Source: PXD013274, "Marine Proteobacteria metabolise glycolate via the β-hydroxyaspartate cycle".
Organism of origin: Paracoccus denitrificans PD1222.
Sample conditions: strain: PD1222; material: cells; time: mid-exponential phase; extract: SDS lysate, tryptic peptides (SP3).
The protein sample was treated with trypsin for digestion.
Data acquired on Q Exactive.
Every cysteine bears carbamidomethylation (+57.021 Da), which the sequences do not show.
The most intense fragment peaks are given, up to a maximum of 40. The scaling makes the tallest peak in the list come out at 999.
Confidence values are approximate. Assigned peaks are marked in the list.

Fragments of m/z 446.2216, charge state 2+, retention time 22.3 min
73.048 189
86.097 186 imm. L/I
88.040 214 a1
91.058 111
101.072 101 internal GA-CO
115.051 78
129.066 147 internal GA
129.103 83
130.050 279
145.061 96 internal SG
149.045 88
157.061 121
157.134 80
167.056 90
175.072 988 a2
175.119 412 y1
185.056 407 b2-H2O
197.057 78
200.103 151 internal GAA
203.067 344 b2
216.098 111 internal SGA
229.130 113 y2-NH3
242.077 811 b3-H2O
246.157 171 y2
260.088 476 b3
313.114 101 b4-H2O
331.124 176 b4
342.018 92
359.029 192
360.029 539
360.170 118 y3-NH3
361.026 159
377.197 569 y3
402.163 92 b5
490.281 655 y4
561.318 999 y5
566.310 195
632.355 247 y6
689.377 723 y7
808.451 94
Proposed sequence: DSGAAIMAR, probability 0.99
Modifications: none
Molecular formula: C35H62N12O13S
Calculated monoisotopic mass: 890.4280 Da
Mass error: +0.7 ppm
Species: Paracoccus denitrificans
Precursor neutral mass: 890.429 Da